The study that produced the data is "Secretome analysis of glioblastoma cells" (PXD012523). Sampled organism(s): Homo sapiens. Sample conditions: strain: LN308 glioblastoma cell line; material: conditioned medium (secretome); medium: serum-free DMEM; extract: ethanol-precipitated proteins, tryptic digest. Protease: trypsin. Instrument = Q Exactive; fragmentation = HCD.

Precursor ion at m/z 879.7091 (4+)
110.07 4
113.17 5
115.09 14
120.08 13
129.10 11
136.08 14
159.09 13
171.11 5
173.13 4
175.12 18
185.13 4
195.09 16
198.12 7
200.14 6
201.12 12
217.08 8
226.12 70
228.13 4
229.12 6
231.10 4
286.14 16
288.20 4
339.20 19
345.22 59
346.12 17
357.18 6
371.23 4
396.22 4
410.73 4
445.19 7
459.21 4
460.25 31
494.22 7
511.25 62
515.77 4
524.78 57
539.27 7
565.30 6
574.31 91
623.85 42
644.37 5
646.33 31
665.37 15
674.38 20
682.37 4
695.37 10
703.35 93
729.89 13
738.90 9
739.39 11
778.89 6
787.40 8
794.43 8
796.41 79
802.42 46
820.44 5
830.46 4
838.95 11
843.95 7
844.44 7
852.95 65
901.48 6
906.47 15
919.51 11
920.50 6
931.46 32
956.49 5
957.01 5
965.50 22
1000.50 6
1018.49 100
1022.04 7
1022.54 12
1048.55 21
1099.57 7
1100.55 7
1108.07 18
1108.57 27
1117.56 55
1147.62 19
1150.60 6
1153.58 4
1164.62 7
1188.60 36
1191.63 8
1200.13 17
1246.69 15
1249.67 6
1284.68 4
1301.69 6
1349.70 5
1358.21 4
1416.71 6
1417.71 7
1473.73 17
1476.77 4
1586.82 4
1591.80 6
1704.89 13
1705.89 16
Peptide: GHSTRPLAVEVVTEDLPQLGDLAVSEVGWDGLR (99%)
Modified residues: none
Molecular formula: C154H247N43O51
Calculated mass: 3514.8056 Da
Precursor mass error: +0.5 ppm
Matched intensity: 89%
Cleavages seen: 27 of 32
Source protein: Tenascin (TNC, P24821)
Position in protein: 1332-1364
Organism: Homo sapiens
Order not fixed by the main ion series: G1-H2, S3-R5, P6-A8
Assigned peaks:
ion	m/z
y1 +R	175.12
y2 +L	288.20
y3 +G	345.22
y4 +D	460.25
y5 +W	646.33
y6 +G	703.35
y7 +V	802.42
y8 +E	931.46
y9 +S	1018.49
y10 +V	1117.56
y11 +A	1188.60
y12 +L	1301.69
y13 +D	1416.71
y14 +G	1473.73
y15 +L	1586.82
y17 2+ +PQ	906.47
b2 +GH	195.09
b5 +STR	539.27
b8 +PLA	820.44
b8 2+	410.73
b9 +V	919.51
b10 +E	1048.55
b10 2+	524.78
b11 +V	1147.62
b11 2+	574.31
b12 +V	1246.69
b12 2+	623.85
b13 2+ +T	674.38
b14 +E	1476.77
b14 2+	738.90
b15 +D	1591.80
b15 2+	796.41
b16 +L	1704.89
b16 2+	852.95
b17 2+ +P	901.48
b18 2+ +Q	965.50
b19 2+ +L	1022.04
b21 2+ +GD	1108.07
b22 2+ +L	1164.62
b23 2+ +A	1200.13
b24 2+ +V	1249.67
b10-H2O 2+	515.77
b11-H2O 2+	565.30
b13-H2O 2+	665.37
b14-H2O 2+	729.89
b15-H2O 2+	787.40
b16-H2O 2+	843.95
b16-NH3 2+	844.44
b18-H2O 2+	956.49
int. AV	171.11
int. VT-CO	173.13
int. LA	185.13
int. PQ-CO	198.12
int. VT	201.12
int. SE	217.08
int. PQ	226.12
int. VE	229.12
int. TE	231.10
int. LGD	286.14
int. LPQ	339.20
int. TED	346.12
int. GDLA	357.18
int. LAVS	371.23
int. PQLG	396.22
int. VTED	445.19
int. TEDL	459.21
int. PQLGD	511.25
Imm-H	110.07
Imm-W	159.09
b19 2+ isotope	1022.54
b21 2+ isotope	1108.57
y13 isotope	1417.71
b16 isotope	1705.89